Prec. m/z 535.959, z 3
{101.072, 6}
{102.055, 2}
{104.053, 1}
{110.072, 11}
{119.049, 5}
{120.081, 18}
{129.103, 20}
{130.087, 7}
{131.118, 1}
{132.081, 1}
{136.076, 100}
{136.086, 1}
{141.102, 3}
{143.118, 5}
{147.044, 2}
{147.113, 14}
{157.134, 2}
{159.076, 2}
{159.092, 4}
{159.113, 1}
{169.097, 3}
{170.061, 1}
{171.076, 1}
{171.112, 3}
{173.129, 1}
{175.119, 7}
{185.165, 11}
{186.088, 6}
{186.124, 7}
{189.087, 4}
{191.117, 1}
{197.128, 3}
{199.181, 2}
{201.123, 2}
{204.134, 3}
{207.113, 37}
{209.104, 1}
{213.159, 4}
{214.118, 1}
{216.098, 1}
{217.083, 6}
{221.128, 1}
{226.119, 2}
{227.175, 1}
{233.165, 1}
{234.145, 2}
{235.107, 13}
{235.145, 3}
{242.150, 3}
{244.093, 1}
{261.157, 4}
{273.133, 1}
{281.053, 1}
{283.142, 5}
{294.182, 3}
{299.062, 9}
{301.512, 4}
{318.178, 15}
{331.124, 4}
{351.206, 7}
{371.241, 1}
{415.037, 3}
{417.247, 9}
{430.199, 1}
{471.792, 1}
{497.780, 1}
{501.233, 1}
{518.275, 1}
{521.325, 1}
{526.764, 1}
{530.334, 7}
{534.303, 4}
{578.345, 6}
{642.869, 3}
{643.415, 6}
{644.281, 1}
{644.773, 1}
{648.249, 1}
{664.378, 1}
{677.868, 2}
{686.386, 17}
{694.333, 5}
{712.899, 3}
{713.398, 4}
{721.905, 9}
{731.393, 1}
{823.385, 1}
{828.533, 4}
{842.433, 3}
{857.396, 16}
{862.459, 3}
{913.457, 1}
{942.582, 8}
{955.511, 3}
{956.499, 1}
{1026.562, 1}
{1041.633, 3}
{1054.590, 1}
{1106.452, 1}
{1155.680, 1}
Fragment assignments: [(147.113, "y1 +K"), (261.157, "y2 +N"), (318.178, "y3 +G"), (417.247, "y4 +V"), (530.334, "y5 +L"), (643.415, "y6 +L"), (828.533, "y7 +K[Carbamidomethyl]"), (942.582, "y8 +N"), (471.792, "y8(2+)"), (1041.633, "y9 +V"), (521.325, "y9(2+)"), (1155.680, "y10 +N"), (578.345, "y10(2+)"), (642.869, "y11(2+) +E"), (686.386, "y12(2+) +S"), (721.905, "y13(2+) +A"), (235.107, "b2 +YA"), (129.103, "y1-18"), (130.087, "y1-17"), (677.868, "y12-17(2+)"), (712.899, "y13-18(2+)"), (713.398, "y13-17(2+)"), (207.113, "a2"), (159.076, "AS internal"), (185.165, "LV-28 internal"), (186.124, "NV-28 internal"), (189.087, "SE-28 internal"), (199.181, "LL-28 internal"), (213.159, "LV internal"), (214.118, "NV internal"), (216.098, "EN-28 internal"), (217.083, "SE internal"), (227.175, "LL internal"), (244.093, "EN internal"), (331.124, "SEN internal"), (102.055, "immonium E"), (136.076, "immonium Y")]
Top hit: YASENVNK[Carbamidomethyl]LLVGNK
Probability: 90%
Molecular formula: C70H116N20O23
Calculated mass: 1604.8522 Da
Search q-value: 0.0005
Order taken from the database: none

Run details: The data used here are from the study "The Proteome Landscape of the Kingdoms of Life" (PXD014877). The sample: organism: Gallus gallus; fraction: high-pH fraction 7. The protease used was trypsin. The spectra come from Q Exactive, and fragmentation was by HCD.